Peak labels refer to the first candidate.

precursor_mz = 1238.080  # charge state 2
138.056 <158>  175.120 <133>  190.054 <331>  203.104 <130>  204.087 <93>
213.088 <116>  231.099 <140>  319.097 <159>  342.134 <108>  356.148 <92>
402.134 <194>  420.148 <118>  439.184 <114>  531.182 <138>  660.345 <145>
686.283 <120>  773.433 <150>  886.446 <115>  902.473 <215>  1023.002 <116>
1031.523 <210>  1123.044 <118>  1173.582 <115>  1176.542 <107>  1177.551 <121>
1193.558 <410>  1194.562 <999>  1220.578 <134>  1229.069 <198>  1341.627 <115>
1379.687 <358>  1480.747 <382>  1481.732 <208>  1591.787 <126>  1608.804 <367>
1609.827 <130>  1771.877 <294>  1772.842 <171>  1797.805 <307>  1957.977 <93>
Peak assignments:
y1 +R	175.120
y6	660.345
y7 +L	773.433
y8 +E	902.473
y9 +E	1031.523
y10 +Y	1194.562
y11 +K[Carbamidomethyl]	1379.687
y12 +T	1480.747
y13 +Q	1608.804
y14 +Y	1771.877
y14²⁺	886.446
y15 +W	1957.977
y16²⁺ +S	1023.002
y18²⁺ +AE	1123.044
b2 +TE	231.099
y10-NH3	1177.551
y13-NH3	1591.787
b2-H2O	213.088
b6-H2O	686.283
b14-H2O	1797.805
a2	203.104
precursor-H2O²⁺	1229.069
Peptide candidates:
* TEAESWYQTK[Carbamidomethyl]YEELQQTAGR [0.85]
PTMs: carbamidomethylation on K10; Molecular formula: C107H159N29O39; Bonds covered: 13 of 19; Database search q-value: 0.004; Taxon: Homo sapiens; Neutral mass: 2474.145 Da; Order not shown by the fragments: T1-E2, A3-E4, Q15-G19

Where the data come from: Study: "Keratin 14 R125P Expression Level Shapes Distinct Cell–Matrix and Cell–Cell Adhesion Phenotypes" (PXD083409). Species: Homo sapiens. The peptides come from proteins digested with trypsin. MS used: Q Exactive HF.